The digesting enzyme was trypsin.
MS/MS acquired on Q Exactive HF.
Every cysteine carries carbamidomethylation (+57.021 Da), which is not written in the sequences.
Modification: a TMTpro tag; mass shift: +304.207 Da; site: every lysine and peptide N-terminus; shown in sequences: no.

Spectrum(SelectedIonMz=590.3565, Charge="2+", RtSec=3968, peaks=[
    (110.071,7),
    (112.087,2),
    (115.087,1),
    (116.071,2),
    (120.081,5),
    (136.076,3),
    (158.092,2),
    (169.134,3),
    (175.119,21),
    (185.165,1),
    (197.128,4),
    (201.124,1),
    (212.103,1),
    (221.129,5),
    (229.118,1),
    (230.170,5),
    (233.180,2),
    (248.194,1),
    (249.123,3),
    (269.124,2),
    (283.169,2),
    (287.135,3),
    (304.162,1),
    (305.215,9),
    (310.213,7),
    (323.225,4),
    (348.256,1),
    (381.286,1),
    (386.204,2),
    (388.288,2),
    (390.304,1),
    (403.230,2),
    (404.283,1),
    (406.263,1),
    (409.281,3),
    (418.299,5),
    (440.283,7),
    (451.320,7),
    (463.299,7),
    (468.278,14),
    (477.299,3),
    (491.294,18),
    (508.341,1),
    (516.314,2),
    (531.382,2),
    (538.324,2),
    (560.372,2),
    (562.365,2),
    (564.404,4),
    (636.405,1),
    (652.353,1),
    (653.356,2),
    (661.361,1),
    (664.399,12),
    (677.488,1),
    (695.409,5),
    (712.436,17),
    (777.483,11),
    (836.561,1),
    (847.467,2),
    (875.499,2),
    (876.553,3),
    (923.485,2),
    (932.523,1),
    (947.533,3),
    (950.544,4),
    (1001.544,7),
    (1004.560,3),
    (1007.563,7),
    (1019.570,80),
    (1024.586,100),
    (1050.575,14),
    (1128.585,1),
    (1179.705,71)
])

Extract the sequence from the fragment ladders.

A neutral mass of 1178.698 Da follows from the precursor at m/z 590.3565 with charge 2+.

y series, read from the C-terminus, starting from water plus a proton (19.018):
y1 175.119: +156.101 = R
y2 304.162: +129.043 = E
y3 403.230: +99.068 = V
y4 516.314: +113.084 = L/I
y6 712.436: +196.122 = a mass that would fit P + V
From the last y ion up to MH+: 467.27 = Y with the terminal +304.21

b-ion ladder, read starting at the N-terminus, from a single proton (1.007):
b1 468.278: +467.271 = Y with the terminal +304.21
b3 664.399: +196.121 = a mass that would fit P + V
b4 777.483: +113.084 = L/I
b5 876.553: +99.070 = V
Last b ion to whole peptide (MH+, less water): 285.14 = a mass that would fit E + R, or V + W

Sequence with mass gaps: Y[196.121]LVER. Leu and Ile weigh the same, so both are written L.

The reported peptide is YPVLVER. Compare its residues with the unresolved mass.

196.121 = PV (calculated 196.121)
Total: 1178.698 Da calculated, 1178.698 Da from the precursor.

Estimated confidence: 99%
Annotation: 1179.705 -> parent, 175.119 -> y1, 712.436 -> y6, 468.278 -> b1, 664.399 -> b3, 777.483 -> b4, 305.215 -> whole tag, 440.283 -> a1, 695.409 -> y6-NH3, 136.076 -> imm Y, 876.553 -> b5, 287.135 -> y2-NH3, 158.092 -> y1-NH3, 516.314 -> y4, 386.204 -> y3-NH3, 112.087 -> imm R-NH3, 403.230 -> y3, 636.405 -> a3, 304.162 -> y2